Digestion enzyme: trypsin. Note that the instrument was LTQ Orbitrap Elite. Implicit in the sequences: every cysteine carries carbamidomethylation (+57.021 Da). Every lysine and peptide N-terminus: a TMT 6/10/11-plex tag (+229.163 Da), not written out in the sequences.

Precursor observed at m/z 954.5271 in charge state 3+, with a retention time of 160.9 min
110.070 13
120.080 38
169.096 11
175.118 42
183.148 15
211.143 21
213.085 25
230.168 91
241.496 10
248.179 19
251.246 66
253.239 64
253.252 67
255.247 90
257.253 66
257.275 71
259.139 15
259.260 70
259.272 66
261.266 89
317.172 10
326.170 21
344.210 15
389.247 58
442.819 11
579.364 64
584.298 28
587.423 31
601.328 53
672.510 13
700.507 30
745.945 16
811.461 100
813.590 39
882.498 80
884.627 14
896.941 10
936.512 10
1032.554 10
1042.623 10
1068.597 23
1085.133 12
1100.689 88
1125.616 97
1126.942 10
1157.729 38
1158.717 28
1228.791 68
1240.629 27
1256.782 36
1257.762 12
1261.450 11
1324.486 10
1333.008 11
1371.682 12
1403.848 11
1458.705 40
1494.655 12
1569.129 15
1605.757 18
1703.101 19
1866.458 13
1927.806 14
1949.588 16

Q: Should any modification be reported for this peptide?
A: The answer is no.

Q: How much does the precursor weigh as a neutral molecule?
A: The calculation (m/z − 1.00728) × 3 returns 2860.559 Da.

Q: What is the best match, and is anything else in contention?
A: KLIATDGVFSMDGSVAPLPDITR, probability 99%

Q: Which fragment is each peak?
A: y1 +R 175.118, y3 +IT 389.247, y5 +PD 601.328, y7 +PL 811.461, y8 +A 882.498, y10 +SV 1068.597, y11 +G 1125.616, y13 +MD 1371.682, y14 +S 1458.705, b1 +K 587.423, b2 +L 700.507, b3 +I 813.590, b4 +A 884.627, b4 2+ 442.819, b6 +TD 1100.689, b7 +G 1157.729, b7 2+ 579.364, b8 +V 1256.782, b9 +F 1403.848, b10 2+ +S 745.945, y2-NH3 259.139, y5-NH3 584.298, a2 672.510, a8 1228.791, AP internal 169.096, PL-CO internal 183.148, PL internal 211.143, PD internal 213.085, LPD internal 326.170, imm(F) 120.080, intact tag 230.168

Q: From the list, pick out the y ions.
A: y1, y3, y5, y7, y8, y10, y11, y13 and y14.

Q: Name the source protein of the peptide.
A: Glycine C-acetyltransferase (MGAL_10B034623, A0A8B6GJF2), residues 205 to 227.

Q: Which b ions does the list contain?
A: b1, b2, b3, b4, b6, b7, b8, b9 and b10.

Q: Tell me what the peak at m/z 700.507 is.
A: The peak at m/z 700.507 belongs to b2, i.e. the first 2 residues (KL), charge 1+.